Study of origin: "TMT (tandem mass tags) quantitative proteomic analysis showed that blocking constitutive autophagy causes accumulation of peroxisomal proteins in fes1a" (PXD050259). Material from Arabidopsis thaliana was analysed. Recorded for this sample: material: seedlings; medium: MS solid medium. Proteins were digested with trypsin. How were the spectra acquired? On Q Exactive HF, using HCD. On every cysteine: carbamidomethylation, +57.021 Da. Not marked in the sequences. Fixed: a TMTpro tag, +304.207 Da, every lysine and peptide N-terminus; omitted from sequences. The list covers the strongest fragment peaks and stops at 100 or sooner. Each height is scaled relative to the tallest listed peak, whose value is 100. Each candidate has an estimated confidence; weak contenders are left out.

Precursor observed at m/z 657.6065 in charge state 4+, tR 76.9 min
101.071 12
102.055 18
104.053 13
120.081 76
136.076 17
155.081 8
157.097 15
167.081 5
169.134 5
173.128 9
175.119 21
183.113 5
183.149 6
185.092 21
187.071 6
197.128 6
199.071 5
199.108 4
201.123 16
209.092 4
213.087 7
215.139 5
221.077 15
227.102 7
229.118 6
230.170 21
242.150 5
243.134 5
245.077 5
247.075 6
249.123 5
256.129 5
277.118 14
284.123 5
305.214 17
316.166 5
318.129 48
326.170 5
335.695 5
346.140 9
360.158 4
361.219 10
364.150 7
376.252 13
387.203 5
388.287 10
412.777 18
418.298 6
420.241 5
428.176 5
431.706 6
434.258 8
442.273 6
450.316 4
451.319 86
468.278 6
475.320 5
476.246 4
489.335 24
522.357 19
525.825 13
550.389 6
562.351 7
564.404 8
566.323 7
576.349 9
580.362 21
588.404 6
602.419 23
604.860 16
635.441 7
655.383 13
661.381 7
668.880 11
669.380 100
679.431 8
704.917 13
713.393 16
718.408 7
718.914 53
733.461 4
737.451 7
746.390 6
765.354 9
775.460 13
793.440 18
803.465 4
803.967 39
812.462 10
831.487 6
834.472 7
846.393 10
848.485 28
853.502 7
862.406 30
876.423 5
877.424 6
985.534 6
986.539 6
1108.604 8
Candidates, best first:
* SKPETGEVIGVFESLQPSD [99%]
PTMs: only the fixed ones | Elemental formula: C104[13C]14H189N23[15N]4O39 | Calculated monoisotopic mass: 2626.3987 Da | Termini: one end was not made by the enzyme
Matched peaks: 101.071 is immonium Q; 102.055 is immonium E; 120.081 is immonium F; 221.077 is y2; 305.214 is tag ion; 318.129 is y3; 346.140 is internal FES-H2O; 364.150 is internal FES; 412.777 is b2^2; 428.176 is y4-H2O; 525.825 is b4^2; 576.349 is b5^2; 604.860 is b6^2; 669.380 is b7^2; 718.914 is b8^2; 775.460 is b9^2; 803.967 is b10^2; 853.502 is b11^2